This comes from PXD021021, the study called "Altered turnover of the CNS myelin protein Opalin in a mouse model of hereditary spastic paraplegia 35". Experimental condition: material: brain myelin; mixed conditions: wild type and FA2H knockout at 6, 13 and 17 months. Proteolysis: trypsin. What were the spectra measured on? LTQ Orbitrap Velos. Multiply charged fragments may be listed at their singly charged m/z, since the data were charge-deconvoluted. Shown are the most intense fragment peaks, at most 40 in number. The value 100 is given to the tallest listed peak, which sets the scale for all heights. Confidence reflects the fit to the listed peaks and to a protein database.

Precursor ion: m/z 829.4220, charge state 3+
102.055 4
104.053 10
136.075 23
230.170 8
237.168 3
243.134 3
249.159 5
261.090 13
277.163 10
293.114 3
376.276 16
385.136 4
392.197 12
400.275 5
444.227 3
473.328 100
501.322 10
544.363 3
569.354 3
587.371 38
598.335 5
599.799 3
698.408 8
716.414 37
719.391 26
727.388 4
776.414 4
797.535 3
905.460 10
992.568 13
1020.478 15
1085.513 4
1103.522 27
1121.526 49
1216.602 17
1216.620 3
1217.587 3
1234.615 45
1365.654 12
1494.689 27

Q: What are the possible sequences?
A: [+229.1629]-GITW[+31.9898]GEDTLMEYLENPK[+229.1629] 0.90

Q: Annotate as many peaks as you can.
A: immonium E 102.055, immonium M 104.053, immonium Y 136.075, whole tag 230.170, y(2) 2+ 237.168, int(LE) 243.134, int(ME) 261.090, int(EY) 293.114, y(1) 376.276, b(2) 400.275, y(2) 473.328, b(3) 501.322, y(3) 587.371, y(4)-H2O 698.408, y(4) 716.414, b(4) 719.391, b(5) 776.414, b(6) 905.460, y(6) 992.568, b(7) 1020.478, b(8)-H2O 1103.522, b(8) 1121.526, b(9)-H2O 1216.602, b(9) 1234.615, b(10) 1365.654, b(11) 1494.689

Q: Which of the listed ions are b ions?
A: b2, b3, b4, b5, b6, b7, b8, b9, b10 and b11.

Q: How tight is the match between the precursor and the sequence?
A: Against the calculated m/z of 829.4224, the error is -0.4 ppm.

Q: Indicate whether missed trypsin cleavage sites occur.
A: No missed sites.

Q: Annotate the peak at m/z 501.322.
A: At m/z 501.322 the ion is b(3), which denotes the first 3 residues (GIT), charge 1+.